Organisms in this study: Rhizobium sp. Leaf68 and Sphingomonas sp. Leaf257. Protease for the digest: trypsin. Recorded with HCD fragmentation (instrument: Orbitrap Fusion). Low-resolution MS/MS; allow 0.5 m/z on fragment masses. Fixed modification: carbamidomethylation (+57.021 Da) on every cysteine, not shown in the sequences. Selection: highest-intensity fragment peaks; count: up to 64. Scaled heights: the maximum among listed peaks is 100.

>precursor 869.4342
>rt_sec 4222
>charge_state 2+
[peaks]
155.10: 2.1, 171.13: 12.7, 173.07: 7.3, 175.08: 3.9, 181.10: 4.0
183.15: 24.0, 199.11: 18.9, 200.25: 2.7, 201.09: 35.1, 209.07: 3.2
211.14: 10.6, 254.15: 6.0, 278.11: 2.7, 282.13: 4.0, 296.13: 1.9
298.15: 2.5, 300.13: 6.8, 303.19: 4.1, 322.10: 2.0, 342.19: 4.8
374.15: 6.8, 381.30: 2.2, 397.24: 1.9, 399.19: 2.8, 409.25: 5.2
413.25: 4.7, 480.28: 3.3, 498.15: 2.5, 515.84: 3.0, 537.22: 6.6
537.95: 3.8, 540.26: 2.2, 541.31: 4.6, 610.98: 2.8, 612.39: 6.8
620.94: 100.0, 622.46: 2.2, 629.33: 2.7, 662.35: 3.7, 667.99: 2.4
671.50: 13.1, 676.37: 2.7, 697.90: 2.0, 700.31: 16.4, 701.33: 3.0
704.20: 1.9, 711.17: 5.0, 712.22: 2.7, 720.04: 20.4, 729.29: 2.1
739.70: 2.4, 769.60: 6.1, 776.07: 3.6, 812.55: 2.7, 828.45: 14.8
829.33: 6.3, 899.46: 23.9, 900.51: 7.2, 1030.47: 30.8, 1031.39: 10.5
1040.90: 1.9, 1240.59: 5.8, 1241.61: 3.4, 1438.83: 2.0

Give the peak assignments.
175.08	y1
303.19	y2
374.15	y3
537.22	y4
700.31	y5
828.45	y6
899.46	y7
1030.47	y8
515.84	y8(2+)
1240.59	y10
620.94	y10(2+)
671.50	y11(2+)
720.04	y12(2+)
769.60	y13(2+)
201.09	b2
300.13	b3
397.24	b4
498.15	b5
183.15	b2-18
282.13	b3-18
480.28	b5-18
173.07	a2
701.33	y5 iso1
829.33	y6 iso1
900.51	y7 iso1
1031.39	y8 iso1
1241.61	y10 iso1

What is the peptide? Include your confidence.
EAVPTPIMAQYYAQR
Posterior probability: 99%

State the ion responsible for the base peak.
That peak, m/z 620.94, is y10(2+): the last 10 residues (PIMAQYYAQR), charge 2+.

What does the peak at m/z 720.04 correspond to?
It is y12(2+) at m/z 720.04: the last 12 residues (PTPIMAQYYAQR), charge 2+.

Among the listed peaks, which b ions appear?
b2, b3, b4 and b5.